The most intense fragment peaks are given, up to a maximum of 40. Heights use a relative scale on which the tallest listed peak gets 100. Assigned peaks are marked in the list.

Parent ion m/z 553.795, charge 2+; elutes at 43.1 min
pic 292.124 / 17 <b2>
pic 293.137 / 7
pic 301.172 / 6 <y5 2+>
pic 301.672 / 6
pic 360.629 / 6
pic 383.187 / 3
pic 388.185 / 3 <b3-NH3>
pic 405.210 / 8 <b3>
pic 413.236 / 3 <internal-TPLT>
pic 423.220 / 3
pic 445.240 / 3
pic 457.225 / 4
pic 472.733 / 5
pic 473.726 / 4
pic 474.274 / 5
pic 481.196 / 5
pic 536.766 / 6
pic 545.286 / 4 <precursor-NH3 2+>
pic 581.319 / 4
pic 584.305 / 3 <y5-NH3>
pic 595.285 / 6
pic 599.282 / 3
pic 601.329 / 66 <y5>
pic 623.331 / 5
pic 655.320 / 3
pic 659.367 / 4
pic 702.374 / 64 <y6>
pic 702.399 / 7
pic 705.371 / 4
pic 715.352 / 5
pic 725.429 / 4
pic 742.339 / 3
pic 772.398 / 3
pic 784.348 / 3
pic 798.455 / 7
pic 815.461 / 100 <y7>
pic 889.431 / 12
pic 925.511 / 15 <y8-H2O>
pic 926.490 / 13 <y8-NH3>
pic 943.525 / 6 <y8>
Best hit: YQITPLTDR (confidence 99%)
Modified residues: none
Formula: C49H79N13O16
Theoretical neutral mass: 1105.5768 Da
Share of listed intensity explained: 70%
From protein: NADH-quinone oxidoreductase subunit D (nuoD, A5FKI7)
Location: 78-86
Peptide ends: one end was not made by the enzyme
Residues whose order the peaks leave open: P5-R9

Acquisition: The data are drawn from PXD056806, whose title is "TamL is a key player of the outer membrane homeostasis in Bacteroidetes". The biological source of the sample is Flavobacterium johnsoniae. The sample: medium: CYE medium. The digesting enzyme was trypsin. Data were collected on timsTOF Pro.